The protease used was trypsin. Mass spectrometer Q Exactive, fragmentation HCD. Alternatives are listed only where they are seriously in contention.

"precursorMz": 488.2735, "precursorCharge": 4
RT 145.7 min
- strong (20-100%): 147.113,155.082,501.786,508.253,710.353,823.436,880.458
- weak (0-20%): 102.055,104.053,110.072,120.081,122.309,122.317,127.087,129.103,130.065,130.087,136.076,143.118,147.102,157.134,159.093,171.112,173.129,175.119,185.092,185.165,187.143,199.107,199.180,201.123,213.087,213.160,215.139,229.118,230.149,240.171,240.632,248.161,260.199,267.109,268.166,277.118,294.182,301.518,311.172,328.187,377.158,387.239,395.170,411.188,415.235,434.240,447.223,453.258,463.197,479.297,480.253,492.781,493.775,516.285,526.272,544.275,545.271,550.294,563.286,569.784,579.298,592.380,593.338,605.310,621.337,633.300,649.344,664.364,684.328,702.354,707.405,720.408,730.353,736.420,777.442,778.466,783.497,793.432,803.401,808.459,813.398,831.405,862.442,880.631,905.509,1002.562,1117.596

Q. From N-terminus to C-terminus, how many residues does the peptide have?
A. Residue count: 16.

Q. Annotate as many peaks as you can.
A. 102.06 imm. E | 110.07 imm. H | 120.08 imm. F | 129.10 y1-H2O | 130.09 y1-NH3 | 147.11 y1 | 267.11 b2 | 294.18 y2 | 311.17 b5 2+ | 328.19 int. VLD | 377.16 b3-H2O | 395.17 b3 | 411.19 int. DPPT | 453.26 y7 2+ | 479.30 y3 | 492.78 y8-H2O 2+ | 501.79 y8 2+ | 508.25 b4 | 550.29 y9-H2O 2+ | 592.38 y4 | 593.34 a5 | 621.34 b5 | 707.41 y5 | 720.41 b6 | 778.47 y13 2+ | 808.46 y6 | 905.51 y7 | 1002.56 y8 | 1117.60 y9

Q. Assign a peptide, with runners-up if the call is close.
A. HEQILVLDPPTDLK(+57.02)FK, probable, 90%

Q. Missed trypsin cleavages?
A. None.

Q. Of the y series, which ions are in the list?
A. y1, y2, y3, y4, y5, y6, y7, y8, y9 and y13.

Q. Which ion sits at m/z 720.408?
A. m/z 720.408: b6, the first 6 residues (HEQILV), charge 1+.